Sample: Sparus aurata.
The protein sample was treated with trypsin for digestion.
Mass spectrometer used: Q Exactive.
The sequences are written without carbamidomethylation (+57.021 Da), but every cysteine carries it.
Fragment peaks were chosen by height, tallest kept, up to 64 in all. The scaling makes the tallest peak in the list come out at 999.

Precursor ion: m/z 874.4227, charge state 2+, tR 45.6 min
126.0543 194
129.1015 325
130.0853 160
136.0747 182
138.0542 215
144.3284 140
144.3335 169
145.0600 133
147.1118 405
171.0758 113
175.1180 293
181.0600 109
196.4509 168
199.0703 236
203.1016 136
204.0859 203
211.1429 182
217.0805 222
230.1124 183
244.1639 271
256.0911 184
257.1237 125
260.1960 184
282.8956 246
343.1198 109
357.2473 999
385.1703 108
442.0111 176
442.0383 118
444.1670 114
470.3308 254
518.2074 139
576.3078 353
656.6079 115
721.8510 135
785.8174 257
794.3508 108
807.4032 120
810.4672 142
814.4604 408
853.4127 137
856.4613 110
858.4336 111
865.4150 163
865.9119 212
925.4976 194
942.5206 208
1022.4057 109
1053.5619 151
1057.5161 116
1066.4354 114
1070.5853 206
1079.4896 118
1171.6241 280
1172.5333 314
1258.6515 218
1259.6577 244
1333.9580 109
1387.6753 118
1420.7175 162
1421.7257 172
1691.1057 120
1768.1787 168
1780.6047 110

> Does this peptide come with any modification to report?
No, none to report.

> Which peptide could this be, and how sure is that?
  GSESESTQQGSAELPLK - 99%

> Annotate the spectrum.
y1-H2O	129.1015
y1-NH3	130.0853
b2	145.0600
y1	147.1118
b3-H2O	256.0911
y2	260.1960
b4-H2O	343.1198
y3	357.2473
y4	470.3308
y8	814.4604
prec-H2O²⁺	865.4150
prec-H2O²⁺ iso1	865.9119
y9-NH3	925.4976
y9	942.5206
y10	1070.5853
y11	1171.6241
y12	1258.6515
y12 iso1	1259.6577

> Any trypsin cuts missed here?
No, none.

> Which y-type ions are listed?
y1, y2, y3, y4, y8, y9, y10, y11 and y12.

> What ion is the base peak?
The ion at m/z 357.2473 is y3, corresponding to the last 3 residues (PLK), charge 1+.

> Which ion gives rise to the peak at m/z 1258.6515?
Ion: y12. m/z: 1258.6515. Corresponds to the last 12 residues (STQQGSAELPLK), charge 1+.